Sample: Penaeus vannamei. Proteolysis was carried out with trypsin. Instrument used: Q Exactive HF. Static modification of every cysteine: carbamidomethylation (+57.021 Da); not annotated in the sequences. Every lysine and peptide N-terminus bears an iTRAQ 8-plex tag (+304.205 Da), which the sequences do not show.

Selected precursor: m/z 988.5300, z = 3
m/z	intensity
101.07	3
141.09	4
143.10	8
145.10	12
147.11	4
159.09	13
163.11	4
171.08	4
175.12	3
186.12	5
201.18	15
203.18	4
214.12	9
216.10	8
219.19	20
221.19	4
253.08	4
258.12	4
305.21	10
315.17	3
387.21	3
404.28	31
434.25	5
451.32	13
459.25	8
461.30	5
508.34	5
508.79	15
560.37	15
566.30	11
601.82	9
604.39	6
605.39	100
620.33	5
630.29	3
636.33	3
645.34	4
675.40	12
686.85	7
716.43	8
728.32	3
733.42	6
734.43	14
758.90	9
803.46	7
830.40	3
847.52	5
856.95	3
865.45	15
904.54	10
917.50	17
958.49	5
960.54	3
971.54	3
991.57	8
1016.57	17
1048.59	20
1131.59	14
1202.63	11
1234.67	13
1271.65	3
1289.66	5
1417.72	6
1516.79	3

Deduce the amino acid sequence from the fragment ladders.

Since the precursor at m/z 988.5300 has charge 3+, its neutral mass is 2962.568 Da.

y series read C-terminus first; origin at water plus a proton (19.018):
y1 451.32: +432.30 = K(+304.21)
y2 508.34: +57.02 = G
y3 605.39: +97.05 = P
y4 734.43: +129.04 = E
y5 847.52: +113.09 = L/I
y6 904.54: +57.02 = G
y7 991.57: +87.03 = S
y8 1048.59: +57.02 = G
y9 1234.67: +186.08 = W
From the last y ion to the whole peptide (MH+): 1728.91 = a gap, left open

b ladder, read from the N-terminal end, beginning with a proton (1.007):
b1 404.28: +403.27 = V with the terminal +304.21
b2 461.30: +57.02 = G
b3 560.37: +99.07 = V
b4 675.40: +115.03 = D
b5 803.46: +128.06 = Q
b6 917.50: +114.04 = N
b7 1016.57: +99.07 = V
b8 1131.59: +115.02 = D
b9 1202.63: +71.04 = A
b10 1289.66: +87.03 = S
b11 1417.72: +128.06 = Q
b12 1516.79: +99.07 = V

Between the cleavages of b 1516.79 and y 1234.67, by the precursor mass: 213.12 = perhaps G + R, or N + V (order unknown)

These singly charged ions give only part of the sequence: VGVDQNVDASQV[213.12]WGSGLEPGK. L stands for leucine or isoleucine, which have the same mass.

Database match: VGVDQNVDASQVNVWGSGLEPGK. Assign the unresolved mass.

213.12: NV, 213.111 by calculation
Calculated mass 2962.561 Da; observed 2962.568 Da.

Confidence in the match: very strong
Fragment assignments:
605.39,y3
404.28,b1
1048.59,y8
917.50,b6
1016.57,b7
560.37,b3
734.43,y4
1131.59,b8
451.32,y1
1234.67,y9
159.09,immonium W
675.40,b4
1202.63,b9
904.54,y6
214.12,NV internal
216.10,SQ internal
716.43,y4-H2O
991.57,y7
803.46,b5
1417.72,b11
461.30,b2
1289.66,b10
508.34,y2
186.12,NV-CO internal
847.52,y5
1516.79,b12
1271.65,b10-H2O
101.07,immonium Q
315.17,SQV internal